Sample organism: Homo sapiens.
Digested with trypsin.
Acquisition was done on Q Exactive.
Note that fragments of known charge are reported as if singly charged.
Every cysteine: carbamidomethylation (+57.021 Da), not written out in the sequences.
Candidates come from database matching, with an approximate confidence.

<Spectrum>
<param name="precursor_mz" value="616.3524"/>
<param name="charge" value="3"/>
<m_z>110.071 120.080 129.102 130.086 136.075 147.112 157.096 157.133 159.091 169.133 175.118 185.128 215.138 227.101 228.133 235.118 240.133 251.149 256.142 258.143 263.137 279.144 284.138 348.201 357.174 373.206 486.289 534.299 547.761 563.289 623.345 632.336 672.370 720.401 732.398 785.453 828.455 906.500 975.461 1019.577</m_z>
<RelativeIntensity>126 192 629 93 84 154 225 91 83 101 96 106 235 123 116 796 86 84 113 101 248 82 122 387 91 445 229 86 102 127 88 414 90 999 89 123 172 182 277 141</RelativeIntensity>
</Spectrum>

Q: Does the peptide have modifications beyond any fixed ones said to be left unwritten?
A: Yes, namely carbamylation on the N-terminus.

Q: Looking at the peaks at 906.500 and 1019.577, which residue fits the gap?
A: The two peaks differ by 113.077; this matches leucine or isoleucine (L/I), residue mass 113.084.

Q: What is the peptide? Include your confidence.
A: (+43.01)-LAEKFPVISVPHLPEK (0.90)

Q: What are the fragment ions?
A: y1 +K at 147.11, y3 +PE at 373.21, y4 +L at 486.29, y5 +H at 623.35, y6 +P at 720.40, y8 +SV at 906.50, y9 +I at 1019.58, b1 +(+43.01)-L at 157.10, b2 +A at 228.13, b3 +E at 357.17, b5 +KF at 632.34, b7 +PV at 828.46, y1-NH3 at 130.09, y2-H2O at 258.14, b12-H2O 2+ at 672.37, a1 at 129.10, internal-PE at 227.10, internal-PH at 235.12, internal-HL at 251.15, internal-PHL at 348.20, immonium H at 110.07, immonium F at 120.08

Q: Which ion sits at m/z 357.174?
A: The signal at m/z 357.174 is annotated b3: the first 3 residues (LAE), charge 1+.

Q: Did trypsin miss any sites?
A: 1, on the C-terminal side of K4.

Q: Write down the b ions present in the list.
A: b1, b2, b3, b5 and b7.

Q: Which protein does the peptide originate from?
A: Sorting nexin-18 (SNX18, Q96RF0), residues 323 to 338.